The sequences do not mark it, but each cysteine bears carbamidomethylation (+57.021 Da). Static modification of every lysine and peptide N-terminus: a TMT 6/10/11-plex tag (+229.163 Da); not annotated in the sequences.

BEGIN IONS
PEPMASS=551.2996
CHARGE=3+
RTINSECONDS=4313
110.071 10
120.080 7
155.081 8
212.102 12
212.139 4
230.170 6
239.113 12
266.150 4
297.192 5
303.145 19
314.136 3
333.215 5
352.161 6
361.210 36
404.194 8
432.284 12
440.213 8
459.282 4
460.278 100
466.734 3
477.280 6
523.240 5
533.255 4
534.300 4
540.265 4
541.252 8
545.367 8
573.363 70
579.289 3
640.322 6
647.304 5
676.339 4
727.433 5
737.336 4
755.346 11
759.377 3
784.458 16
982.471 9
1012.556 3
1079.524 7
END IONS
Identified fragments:
110.071 → immonium H
120.080 → immonium F
155.081 → internal PG
212.102 → internal PGG
230.170 → intact tag
239.113 → internal HT
303.145 → y2
333.215 → a1
352.161 → internal DVH
361.210 → b1
404.194 → y3
432.284 → a2
440.213 → internal PGGID
460.278 → b2
523.240 → y4-H2O
540.265 → y10++
541.252 → y4
545.367 → a3
573.363 → b3
640.322 → y5
727.433 → b5
737.336 → y6-H2O
755.346 → y6
784.458 → b6
982.471 → y9
1079.524 → y10
Peptide: MVIPGGIDVHTHF
Confidence: 0.99
Error: +0.9 ppm
Matched intensity: 88%
Backbone bonds with an ion: 11 of 12
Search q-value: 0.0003
Cleavage: one end was not made by the enzyme

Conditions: Organisms in this study: Homo sapiens and Mus musculus. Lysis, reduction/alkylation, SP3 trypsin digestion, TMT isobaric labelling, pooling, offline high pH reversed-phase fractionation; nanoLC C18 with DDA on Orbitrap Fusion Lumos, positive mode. Sample details: method: TMT isobaric labelling, high pH reversed-phase fractionation, nanoLC-MS/MS DDA; fraction: fraction 3. The enzyme used for digestion was trypsin. Fragmentation | HCD.